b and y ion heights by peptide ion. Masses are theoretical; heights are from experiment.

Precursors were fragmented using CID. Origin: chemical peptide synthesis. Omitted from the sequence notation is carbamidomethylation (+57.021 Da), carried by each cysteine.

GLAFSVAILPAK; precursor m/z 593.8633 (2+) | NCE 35
(171.113 1) b2
(218.150 2) y2
(242.150 9) b3
(315.203 89) y3
(389.218 9) b4
(428.287 100) y4
(473.292 2) y9 2+
(476.250 11) b5
(508.811 8) y10 2+
(541.371 33) y5
(575.319 30) b6
(612.408 60) y6
(646.356 18) b7
(711.476 19) y7
(759.440 64) b8
(798.508 39) y8
(872.524 84) b9
(945.577 20) y9
(969.577 1) b10
(1016.614 14) y10
(1040.614 7) b11

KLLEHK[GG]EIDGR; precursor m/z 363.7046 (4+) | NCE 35
(174.087 2) y3 2+
(175.119 2) y1
(230.629 7) y4 2+
(232.140 60) y2
(242.186 1) b2
(288.508 5) b6 3+
(295.151 1) y5 2+
(311.190 10) b5 2+
(323.502 4) y7 3+
(331.522 70) b7 3+
(347.167 81) y3
(355.270 100) b3
(366.516 3) y8 3+
(369.217 5) b8 3+
(404.211 22) y9 3+
(407.559 28) b9 3+
(416.220 13) y6 2+
(432.259 4) b6 2+
(441.905 61) y10 3+
(460.251 92) y4
(484.313 14) b4
(496.780 16) b7 2+
(549.270 9) y8 2+
(553.322 13) b8 2+
(589.294 6) y5
(605.812 14) y9 2+
(621.372 2) b5

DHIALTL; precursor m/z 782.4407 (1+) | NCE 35
(253.093 11) b2
(366.177 31) b3
(437.214 47) b4
(530.355 5) y5
(550.298 100) b5
(651.346 81) b6
(667.414 4) y6

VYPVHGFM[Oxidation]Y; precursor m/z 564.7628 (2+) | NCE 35
(182.081 5) y1
(263.139 25) b2
(329.117 4) y2
(360.192 2) b3
(433.697 75) y7 2+
(459.260 2) b4
(474.226 24) b8 2+
(515.229 6) y8 2+
(533.206 6) y4
(596.319 3) b5
(670.265 3) y5
(769.334 1) y6
(800.409 6) b7
(866.387 100) y7
(947.444 13) b8
(1029.450 1) y8

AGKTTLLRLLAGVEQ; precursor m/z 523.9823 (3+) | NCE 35
(276.119 7) y2
(421.266 1) b8 2+
(432.209 5) y4
(503.246 3) y5
(534.350 9) b10 2+
(569.869 10) b11 2+
(598.380 8) b12 2+
(647.914 90) b13 2+
(712.435 100) b14 2+

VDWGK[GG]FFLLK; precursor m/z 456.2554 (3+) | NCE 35
(147.113 2) y1
(187.144 5) y3 2+
(215.103 15) b2
(260.197 8) y2
(260.678 2) y4 2+
(334.213 8) y5 2+
(350.674 15) b5 2+
(373.281 14) y3
(401.182 5) b3
(424.208 8) b6 2+
(483.792 20) y7 2+
(497.743 6) b7 2+
(520.349 23) y4
(554.285 3) b8 2+
(576.832 100) y8 2+
(610.827 4) b9 2+
(634.345 36) y9 2+
(667.418 20) y5
(700.341 5) b5
(847.410 2) b6

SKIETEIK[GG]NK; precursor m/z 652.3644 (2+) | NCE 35
(216.134 24) b2
(261.156 14) y2
(329.218 27) b3
(344.679 2) b6 2+
(373.214 2) y5 2+
(401.221 3) b7 2+
(458.261 26) b4
(488.259 2) y7 2+
(503.294 47) y3
(522.290 2) b8 2+
(544.801 8) y8 2+
(559.309 11) b5
(608.848 14) y9 2+
(616.378 55) y4
(688.351 17) b6
(745.420 29) y5
(801.435 26) b7
(846.468 60) y6
(975.511 78) y7
(1043.573 19) b8
(1088.595 100) y8
(1157.616 12) b9

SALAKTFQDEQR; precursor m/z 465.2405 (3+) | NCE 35
(159.076 8) b2
(272.160 4) b3
(303.178 1) y2
(343.198 1) b4
(526.262 6) y8 2+
(547.247 3) y4
(561.781 32) y9 2+
(618.323 100) y10 2+
(653.841 2) y11 2+

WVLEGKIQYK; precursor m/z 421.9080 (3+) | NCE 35
(276.163 2) y4 2+
(286.155 10) b2
(310.176 2) y2
(368.721 57) y6 2+
(399.239 1) b3
(413.745 2) b7 2+
(433.243 6) y7 2+
(438.235 3) y3
(489.785 100) y8 2+
(528.282 3) b4
(539.319 30) y9 2+
(551.319 5) y4
(559.306 2) b9 2+
(736.435 2) y6

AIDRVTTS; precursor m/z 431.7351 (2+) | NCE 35
(185.128 26) b2
(207.098 46) y2
(300.155 6) b3
(308.145 14) y3
(328.690 3) b6 2+
(379.214 100) b7 2+
(396.217 9) y7 2+
(407.214 6) y4
(456.257 6) b4
(555.325 31) b5
(563.315 6) y5
(656.373 83) b6
(678.342 97) y6
(757.420 69) b7

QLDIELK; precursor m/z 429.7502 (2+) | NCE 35
(147.113 6) y1
(242.150 8) b2
(260.197 40) y2
(309.179 3) y5 2+
(357.177 21) b3
(389.239 100) y3
(502.324 29) y4
(599.304 14) b5
(617.350 26) y5
(712.388 2) b6

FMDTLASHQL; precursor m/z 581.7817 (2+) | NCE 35
(260.160 7) y2
(279.116 22) b2
(385.214 1) y7 2+
(394.143 23) b3
(397.219 21) y3
(442.727 3) y8 2+
(452.205 4) b8 2+
(484.251 50) y4
(495.191 15) b4
(508.247 5) y9 2+
(516.234 71) b9 2+
(555.289 100) y5
(608.275 35) b5
(668.373 23) y6
(679.312 26) b6
(766.344 9) b7
(769.420 24) y7
(884.447 87) y8
(903.403 13) b8
(1015.488 5) y9
(1031.462 5) b9

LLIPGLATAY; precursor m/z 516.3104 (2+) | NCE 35
(182.081 4) y1
(227.175 21) b2
(253.118 3) y2
(340.259 32) b3
(354.166 2) y3
(425.203 25) y4
(494.334 9) b5
(607.418 34) b6
(678.455 4) b7
(692.361 100) y7
(779.503 1) b8
(850.540 7) b9